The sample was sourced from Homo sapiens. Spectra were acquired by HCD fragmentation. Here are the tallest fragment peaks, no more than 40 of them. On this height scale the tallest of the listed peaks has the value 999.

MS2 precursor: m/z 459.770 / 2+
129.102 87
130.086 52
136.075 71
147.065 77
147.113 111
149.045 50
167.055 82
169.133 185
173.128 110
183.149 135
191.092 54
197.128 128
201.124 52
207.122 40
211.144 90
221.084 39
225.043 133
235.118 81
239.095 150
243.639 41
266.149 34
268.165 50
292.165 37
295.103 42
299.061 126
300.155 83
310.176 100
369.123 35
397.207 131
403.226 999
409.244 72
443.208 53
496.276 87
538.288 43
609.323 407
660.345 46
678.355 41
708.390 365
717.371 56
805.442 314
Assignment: LPVAEVYK [99%]
Modifications: none; Elemental formula: C44H71N9O12; Bond coverage: 7 of 7; Protein's organism: Homo sapiens; Neutral mass: 917.525 Da
Ion assignments: 403.226 y7 2+, 609.323 y5, 708.390 y6, 805.442 y7, 169.133 internal-PV-CO, 183.149 a2, 397.207 internal-PVAE, 197.128 internal-PV, 147.113 y1, 310.176 y2, 211.144 b2, 129.102 y1-H2O, 496.276 internal-PVAEV, 300.155 internal-VAE, 409.244 y3, 136.075 Imm-Y, 130.086 y1-NH3, 268.165 internal-PVA, 538.288 y4, 292.165 y2-H2O